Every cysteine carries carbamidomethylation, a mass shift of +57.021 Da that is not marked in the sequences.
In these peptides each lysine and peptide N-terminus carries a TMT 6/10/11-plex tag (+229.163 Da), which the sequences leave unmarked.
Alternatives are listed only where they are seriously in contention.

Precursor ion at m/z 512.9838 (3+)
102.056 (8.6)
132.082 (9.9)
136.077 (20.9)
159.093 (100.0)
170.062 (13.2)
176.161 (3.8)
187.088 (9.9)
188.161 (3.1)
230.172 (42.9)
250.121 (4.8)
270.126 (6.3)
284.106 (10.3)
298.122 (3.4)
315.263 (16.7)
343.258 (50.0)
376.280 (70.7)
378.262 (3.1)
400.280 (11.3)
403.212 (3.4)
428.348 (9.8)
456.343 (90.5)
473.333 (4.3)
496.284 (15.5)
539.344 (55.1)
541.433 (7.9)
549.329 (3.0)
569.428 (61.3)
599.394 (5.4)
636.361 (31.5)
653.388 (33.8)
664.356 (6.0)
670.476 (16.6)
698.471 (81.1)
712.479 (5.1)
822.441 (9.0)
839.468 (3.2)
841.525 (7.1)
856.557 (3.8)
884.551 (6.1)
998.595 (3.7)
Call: LLLEWNYK
Confidence in the match: almost certain
Other contenders: none found
PTMs: only the fixed ones
Formula: C69[13C]8H119N13[15N]2O17
Calculated mass: 1535.9117 Da
Error: +11.6 ppm
Bonds covered: 7 of 7
From protein: Trigger factor domain protein (Dhaf_0732, B8FW10)
Location: 293-300
Protein's organism: Desulfitobacterium hafniense
Residues whose order the peaks leave open: none
Identified fragments: 102.056 is Imm-E, 136.077 is Imm-Y, 159.093 is Imm-W, 230.172 is whole tag, 315.263 is a1, 343.258 is b1, 376.280 is y1, 428.348 is a2, 456.343 is b2, 539.344 is y2, 541.433 is a3, 569.428 is b3, 636.361 is y3-NH3, 653.388 is y3, 670.476 is a4, 698.471 is b4, 822.441 is y4-NH3, 839.468 is y4, 856.557 is a5, 884.551 is b5, 998.595 is b6

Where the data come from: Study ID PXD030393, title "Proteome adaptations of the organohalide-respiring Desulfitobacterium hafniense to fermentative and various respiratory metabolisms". The analysed material came from Desulfitobacterium hafniense DCB-2. The sample: strain: DCB-2; material: cells; extract: OFF-Gel peptide fraction; fraction: 07. Cleavage enzyme: trypsin. The peptide ions were fragmented by HCD; the mass spectrometer was Orbitrap Fusion Lumos.